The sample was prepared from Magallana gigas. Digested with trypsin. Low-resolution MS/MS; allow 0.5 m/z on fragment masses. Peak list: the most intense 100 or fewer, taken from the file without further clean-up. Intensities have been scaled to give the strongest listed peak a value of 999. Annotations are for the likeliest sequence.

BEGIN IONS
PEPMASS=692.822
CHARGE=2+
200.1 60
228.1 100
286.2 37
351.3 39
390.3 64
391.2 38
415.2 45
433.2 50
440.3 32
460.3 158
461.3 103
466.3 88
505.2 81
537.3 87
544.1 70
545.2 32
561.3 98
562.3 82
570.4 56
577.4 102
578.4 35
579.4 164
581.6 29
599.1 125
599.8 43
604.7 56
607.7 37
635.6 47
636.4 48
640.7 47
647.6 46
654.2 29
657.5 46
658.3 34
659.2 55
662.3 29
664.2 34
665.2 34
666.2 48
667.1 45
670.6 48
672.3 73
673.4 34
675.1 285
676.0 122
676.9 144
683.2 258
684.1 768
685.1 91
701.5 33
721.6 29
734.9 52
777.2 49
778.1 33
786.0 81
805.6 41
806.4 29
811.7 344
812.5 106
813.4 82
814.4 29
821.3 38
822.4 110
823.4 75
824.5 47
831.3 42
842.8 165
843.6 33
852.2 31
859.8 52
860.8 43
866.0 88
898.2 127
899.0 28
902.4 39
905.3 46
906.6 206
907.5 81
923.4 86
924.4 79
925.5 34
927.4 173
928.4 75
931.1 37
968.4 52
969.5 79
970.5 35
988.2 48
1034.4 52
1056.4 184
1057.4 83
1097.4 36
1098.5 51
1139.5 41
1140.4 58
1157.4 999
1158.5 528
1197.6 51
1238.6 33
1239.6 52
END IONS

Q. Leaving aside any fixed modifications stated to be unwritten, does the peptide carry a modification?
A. None to report.

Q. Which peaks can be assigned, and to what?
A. 200.1 -> a2; 228.1 -> b2; 351.3 -> y3; 440.3 -> b4-H2O; 466.3 -> y4; 537.3 -> y5; 579.4 -> y10++; 666.2 -> y6-H2O; 683.2 -> b6-H2O; 684.1 -> p-H2O++; 831.3 -> b7-NH3; 902.4 -> b8-NH3; 927.4 -> y8; 928.4 -> y8 isotope; 1034.4 -> b9; 1056.4 -> y9; 1057.4 -> y9 isotope; 1139.5 -> y10-H2O; 1140.4 -> y10-NH3; 1157.4 -> y10; 1158.5 -> y10 isotope; 1238.6 -> b11

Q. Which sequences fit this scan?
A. NITENEFADGFK [high]

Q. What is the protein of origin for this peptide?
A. Sarcoplasmic calcium-binding protein (CGI_10006146, K1QVZ9), residues 121 to 132; it is shared, with other genes numbering 1.

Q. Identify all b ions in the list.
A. b2, b9 and b11.

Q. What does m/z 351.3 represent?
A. The peak at m/z 351.3 is y3: the last 3 residues (GFK), charge 1+.